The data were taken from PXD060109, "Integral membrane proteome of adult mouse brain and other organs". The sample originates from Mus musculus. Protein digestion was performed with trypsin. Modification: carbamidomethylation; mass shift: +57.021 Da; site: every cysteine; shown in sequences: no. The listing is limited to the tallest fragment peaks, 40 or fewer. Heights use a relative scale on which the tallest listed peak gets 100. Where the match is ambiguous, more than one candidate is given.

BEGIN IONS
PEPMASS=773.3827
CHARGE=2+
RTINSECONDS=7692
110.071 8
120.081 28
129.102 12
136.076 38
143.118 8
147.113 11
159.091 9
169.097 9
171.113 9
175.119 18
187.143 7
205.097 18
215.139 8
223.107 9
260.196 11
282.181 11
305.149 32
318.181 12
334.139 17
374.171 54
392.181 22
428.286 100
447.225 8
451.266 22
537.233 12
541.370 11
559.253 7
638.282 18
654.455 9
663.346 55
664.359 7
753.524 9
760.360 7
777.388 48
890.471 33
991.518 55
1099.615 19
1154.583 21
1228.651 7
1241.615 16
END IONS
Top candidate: [Formyl]-YLSYTLNPDYIR - 0.90
Modifications: formylation on the N-terminus
Calculated mass: 1544.7511 Da
Mass error: -0.2 ppm
Intensity explained: 57%
Cleavages seen: 8 of 11
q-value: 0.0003
Source protein: Aminopeptidase N (Anpep, P97449)
Residues the ladder does not order: Y1-L2, P8-D9, Y10-I11
Interpreted peaks: 136.08 [Y immonium], 175.12 [y1], 187.14 [int TL-CO], 215.14 [int TL], 305.15 [b2], 374.17 [b3-H2O], 392.18 [b3], 451.27 [y3], 537.23 [b4-H2O], 638.28 [b5-H2O], 663.35 [y5], 760.36 [y6-NH3], 777.39 [y6], 890.47 [y7], 991.52 [y8], 1154.58 [y9], 1241.62 [y10]